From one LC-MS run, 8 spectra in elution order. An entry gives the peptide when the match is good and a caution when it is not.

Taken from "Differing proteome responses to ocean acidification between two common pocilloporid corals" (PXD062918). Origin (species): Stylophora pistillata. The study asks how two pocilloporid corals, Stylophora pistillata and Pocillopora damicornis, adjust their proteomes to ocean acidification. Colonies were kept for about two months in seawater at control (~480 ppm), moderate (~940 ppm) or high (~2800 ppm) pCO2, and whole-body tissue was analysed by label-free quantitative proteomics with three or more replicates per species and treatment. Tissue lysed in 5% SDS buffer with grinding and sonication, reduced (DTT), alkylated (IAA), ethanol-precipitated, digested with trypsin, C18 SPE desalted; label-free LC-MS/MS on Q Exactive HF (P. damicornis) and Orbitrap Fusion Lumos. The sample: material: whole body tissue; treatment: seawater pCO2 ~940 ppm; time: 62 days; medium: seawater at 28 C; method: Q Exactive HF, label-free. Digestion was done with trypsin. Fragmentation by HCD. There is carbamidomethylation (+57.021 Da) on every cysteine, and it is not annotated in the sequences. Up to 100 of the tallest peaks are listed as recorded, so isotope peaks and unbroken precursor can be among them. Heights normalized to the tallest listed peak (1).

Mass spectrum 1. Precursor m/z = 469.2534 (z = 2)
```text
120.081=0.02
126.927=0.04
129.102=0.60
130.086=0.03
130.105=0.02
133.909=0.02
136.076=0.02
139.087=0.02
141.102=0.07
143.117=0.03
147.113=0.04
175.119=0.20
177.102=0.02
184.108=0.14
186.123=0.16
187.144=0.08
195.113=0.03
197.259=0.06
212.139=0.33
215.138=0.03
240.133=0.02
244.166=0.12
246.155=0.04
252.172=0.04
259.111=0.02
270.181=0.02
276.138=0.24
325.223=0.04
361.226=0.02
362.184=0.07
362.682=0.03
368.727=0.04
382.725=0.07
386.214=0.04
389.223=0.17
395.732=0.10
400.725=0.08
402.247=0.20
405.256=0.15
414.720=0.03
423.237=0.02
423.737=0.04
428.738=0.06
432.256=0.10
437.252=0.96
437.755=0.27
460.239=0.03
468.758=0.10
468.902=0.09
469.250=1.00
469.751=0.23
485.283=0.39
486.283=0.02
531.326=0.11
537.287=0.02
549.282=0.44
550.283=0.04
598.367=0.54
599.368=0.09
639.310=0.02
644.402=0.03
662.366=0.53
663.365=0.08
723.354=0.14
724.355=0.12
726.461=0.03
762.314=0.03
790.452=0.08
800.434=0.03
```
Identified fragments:
y1	175.119
y2	246.155
y4	402.247
y5	549.282
y6	662.366
y7	790.452
y7++	395.732
b2	276.138
b3	389.223
y5-CH4SO	485.283
y6-CH4SO	598.367
y7-CH4SO	726.461
b2-CH4SO	212.139
b2-NH3	259.111
b3-CH4SO	325.223
a3	361.226
parent-CH4SO++	437.252
parent++	469.250
parent-CH4SO++ isotope	437.755
parent++ isotope	469.751
y5-CH4SO isotope	486.283
y5 isotope	550.283
y6-CH4SO isotope	599.368
y6 isotope	663.365
Putative peptide: M(ox)KIM(ox)GVAR (confidence 85%)

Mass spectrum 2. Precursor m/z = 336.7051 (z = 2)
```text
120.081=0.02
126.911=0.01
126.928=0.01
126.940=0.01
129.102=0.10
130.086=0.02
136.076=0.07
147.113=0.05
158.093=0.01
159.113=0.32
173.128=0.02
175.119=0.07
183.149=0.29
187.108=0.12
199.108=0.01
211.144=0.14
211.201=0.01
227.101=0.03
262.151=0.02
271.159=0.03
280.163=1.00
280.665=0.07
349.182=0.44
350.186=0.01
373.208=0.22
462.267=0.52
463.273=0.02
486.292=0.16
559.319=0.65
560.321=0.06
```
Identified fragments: -
Putative peptide: no reliable match

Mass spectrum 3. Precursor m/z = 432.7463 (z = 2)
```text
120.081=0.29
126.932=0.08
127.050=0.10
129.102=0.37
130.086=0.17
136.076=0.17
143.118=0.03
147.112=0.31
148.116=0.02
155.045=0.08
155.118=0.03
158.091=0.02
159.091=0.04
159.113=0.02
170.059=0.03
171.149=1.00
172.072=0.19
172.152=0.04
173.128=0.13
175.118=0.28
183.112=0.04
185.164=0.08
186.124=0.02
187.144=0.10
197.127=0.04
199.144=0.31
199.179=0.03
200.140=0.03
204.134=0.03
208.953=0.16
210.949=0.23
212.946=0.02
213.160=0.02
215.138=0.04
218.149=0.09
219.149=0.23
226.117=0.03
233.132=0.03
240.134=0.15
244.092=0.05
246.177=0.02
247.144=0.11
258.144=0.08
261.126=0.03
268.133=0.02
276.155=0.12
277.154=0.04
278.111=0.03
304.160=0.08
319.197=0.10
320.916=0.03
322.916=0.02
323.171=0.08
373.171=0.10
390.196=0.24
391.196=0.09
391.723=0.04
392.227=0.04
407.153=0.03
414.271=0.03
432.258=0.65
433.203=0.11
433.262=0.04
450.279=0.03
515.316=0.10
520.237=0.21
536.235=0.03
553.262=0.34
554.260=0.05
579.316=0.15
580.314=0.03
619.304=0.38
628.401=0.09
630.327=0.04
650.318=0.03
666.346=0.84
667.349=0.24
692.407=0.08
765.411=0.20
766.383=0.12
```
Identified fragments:
y1	147.112
y2	276.155
y3	390.196
y4	553.262
y5	666.346
y6	765.411
b2	199.144
y1-H2O	129.102
y1-NH3	130.086
y2-H2O	258.144
y3-NH3	373.171
y4-NH3	536.235
y4-H2O++	268.133
a2	171.149
internal-VI-CO	185.164
internal-VI	213.160
internal-NE	244.092
internal-IY	277.154
internal-YN	278.111
internal-IYN	391.196
internal-YNE	407.153
internal-IYNE	520.237
imm. Y	136.076
y1 isotope	148.116
a2 isotope	172.152
y4 isotope	554.260
y5 isotope	667.349
Putative peptide: VVIYNEK (confidence 98%)

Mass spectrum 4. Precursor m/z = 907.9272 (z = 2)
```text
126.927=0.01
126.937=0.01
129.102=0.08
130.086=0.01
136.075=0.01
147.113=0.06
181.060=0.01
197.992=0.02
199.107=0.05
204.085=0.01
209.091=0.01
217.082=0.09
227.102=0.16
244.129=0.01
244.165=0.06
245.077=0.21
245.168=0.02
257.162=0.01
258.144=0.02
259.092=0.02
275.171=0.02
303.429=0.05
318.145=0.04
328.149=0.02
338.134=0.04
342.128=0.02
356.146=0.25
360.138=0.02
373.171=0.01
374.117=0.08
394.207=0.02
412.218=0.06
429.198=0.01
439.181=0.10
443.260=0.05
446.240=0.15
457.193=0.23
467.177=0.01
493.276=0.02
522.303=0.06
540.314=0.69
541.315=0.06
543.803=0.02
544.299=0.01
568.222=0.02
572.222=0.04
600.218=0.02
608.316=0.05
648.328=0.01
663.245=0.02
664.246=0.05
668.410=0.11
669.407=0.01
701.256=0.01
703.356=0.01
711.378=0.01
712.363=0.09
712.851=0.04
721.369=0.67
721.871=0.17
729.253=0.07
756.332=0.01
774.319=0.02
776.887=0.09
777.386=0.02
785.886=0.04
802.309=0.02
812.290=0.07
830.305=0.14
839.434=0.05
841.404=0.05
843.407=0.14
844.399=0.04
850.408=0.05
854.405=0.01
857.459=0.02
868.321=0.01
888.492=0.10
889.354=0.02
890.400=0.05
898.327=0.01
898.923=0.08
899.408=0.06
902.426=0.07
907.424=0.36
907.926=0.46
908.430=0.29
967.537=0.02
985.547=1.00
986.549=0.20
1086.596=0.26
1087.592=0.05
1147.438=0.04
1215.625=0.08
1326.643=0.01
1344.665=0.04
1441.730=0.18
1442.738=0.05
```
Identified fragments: -
Putative peptide: no reliable match

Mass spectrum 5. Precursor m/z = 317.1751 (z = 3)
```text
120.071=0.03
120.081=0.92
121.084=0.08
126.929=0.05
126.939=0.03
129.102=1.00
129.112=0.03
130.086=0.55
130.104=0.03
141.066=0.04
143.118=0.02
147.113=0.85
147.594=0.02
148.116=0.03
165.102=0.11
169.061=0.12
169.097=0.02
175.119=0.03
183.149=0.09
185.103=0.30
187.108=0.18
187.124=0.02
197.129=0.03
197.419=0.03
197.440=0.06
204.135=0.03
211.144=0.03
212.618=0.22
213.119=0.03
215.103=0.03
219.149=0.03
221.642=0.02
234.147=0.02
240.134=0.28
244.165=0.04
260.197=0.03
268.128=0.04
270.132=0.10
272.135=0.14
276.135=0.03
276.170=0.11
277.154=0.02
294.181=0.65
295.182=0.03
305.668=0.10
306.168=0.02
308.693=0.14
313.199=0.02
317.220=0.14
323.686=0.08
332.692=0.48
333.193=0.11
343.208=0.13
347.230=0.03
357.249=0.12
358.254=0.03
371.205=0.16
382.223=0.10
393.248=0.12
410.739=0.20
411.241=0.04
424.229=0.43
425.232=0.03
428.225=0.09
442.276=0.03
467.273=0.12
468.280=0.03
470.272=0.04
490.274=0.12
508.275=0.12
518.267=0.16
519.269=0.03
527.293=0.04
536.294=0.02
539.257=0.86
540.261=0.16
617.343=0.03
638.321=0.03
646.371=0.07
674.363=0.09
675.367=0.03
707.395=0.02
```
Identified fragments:
y1	147.113
y2	294.181
y2++	147.594
y3	393.248
y3++	197.129
y4	508.275
y5++	332.692
y6++	382.223
y7++	410.739
y1-H2O	129.102
y1-NH3	130.086
y2-H2O	276.170
y2-NH3	277.154
y4-H2O	490.274
y5-H2O	646.371
y5-H2O++	323.686
b2-H2O	169.061
b3-H2O	268.128
b4-H2O	424.229
b4-H2O++	212.618
b5-H2O	539.257
b5-H2O++	270.132
b6-H2O	638.321
internal-DV-CO	187.108
internal-DV	215.103
internal-RD	272.135
internal-GVR	313.199
internal-VRD	371.205
internal-GVRD	428.225
internal-VRDV	470.272
imm. F	120.081
imm. R	129.112
imm. F isotope	121.084
y1-H2O isotope	130.104
y1 isotope	148.116
b4-H2O++ isotope	213.119
y2 isotope	295.182
y5++ isotope	333.193
y7++ isotope	411.241
b4-H2O isotope	425.232
b5-H2O isotope	540.261
Putative peptide: EGVRDVFK (confidence 99%)

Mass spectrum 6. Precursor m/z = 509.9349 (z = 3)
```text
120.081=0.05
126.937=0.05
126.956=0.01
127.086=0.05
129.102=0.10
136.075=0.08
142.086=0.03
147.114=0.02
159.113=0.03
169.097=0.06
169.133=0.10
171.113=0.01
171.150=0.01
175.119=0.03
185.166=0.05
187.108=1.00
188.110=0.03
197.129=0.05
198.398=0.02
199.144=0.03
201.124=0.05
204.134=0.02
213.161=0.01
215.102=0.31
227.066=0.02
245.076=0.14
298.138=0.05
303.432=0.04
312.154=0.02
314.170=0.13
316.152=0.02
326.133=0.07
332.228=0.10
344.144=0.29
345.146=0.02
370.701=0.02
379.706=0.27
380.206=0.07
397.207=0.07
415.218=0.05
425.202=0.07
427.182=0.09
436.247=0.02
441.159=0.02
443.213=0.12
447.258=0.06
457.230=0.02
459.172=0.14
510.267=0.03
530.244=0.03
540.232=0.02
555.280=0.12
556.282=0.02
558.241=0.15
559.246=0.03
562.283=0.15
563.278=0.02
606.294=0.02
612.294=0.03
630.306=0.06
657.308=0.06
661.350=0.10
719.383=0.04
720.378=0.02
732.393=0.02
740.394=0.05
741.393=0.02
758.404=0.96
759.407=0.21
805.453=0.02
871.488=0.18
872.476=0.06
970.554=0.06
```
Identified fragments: -
Putative peptide: not identified

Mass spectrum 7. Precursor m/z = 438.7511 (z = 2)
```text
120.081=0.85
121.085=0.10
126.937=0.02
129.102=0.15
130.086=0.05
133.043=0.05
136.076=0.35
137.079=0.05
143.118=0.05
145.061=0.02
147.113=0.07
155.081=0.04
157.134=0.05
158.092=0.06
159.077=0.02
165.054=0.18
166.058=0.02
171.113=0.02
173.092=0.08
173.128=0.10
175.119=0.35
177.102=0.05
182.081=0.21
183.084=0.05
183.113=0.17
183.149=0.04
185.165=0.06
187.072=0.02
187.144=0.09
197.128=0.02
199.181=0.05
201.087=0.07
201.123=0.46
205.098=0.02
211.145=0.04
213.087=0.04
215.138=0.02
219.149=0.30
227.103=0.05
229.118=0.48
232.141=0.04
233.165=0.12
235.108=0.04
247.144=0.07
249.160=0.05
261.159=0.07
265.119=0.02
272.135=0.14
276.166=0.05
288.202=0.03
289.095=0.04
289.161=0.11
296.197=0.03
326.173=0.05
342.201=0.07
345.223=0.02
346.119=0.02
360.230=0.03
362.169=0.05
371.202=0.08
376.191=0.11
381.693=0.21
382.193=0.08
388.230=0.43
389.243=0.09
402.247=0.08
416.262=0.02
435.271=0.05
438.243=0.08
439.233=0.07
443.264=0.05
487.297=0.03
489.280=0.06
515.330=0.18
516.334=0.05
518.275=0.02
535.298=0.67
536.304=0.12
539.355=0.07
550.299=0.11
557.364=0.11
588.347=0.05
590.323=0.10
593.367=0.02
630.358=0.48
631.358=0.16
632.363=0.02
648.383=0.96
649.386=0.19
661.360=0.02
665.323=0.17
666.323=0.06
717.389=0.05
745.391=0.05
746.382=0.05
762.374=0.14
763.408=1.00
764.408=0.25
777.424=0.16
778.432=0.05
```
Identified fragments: -
Putative peptide: no confident match

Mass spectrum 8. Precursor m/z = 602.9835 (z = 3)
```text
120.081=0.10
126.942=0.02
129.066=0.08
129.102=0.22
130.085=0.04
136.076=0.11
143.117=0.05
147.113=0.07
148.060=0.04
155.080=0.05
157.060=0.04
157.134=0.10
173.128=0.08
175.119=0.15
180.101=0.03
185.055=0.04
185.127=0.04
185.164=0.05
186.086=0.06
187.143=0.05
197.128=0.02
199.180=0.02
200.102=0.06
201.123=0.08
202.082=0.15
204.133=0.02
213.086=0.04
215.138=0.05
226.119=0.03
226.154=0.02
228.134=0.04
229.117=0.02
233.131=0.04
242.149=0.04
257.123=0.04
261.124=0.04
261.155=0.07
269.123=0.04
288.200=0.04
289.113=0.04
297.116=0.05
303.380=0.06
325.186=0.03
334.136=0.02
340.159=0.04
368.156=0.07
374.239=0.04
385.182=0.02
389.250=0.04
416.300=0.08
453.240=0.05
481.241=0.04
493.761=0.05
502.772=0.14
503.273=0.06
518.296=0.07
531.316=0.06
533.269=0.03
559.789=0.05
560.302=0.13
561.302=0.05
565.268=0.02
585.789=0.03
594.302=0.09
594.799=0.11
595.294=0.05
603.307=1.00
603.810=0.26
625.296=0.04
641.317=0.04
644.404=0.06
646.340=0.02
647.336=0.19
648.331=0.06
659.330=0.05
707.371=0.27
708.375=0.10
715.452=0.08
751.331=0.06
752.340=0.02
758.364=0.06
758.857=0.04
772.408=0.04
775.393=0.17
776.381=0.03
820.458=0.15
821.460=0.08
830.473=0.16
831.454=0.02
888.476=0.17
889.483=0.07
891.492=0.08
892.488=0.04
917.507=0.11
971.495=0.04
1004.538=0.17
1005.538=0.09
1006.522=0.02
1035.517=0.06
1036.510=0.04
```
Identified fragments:
y1	175.119
y2	288.200
y3	389.250
y4	518.296
y5	647.336
y6	775.393
y7	888.476
y8	1035.517
b2	201.123
b7	659.330
y6-NH3	758.364
b7-H2O	641.317
a2	173.128
y7 isotope	889.483
Putative peptide: LSSAQTALM(ox)LQEETIR (confidence 99%)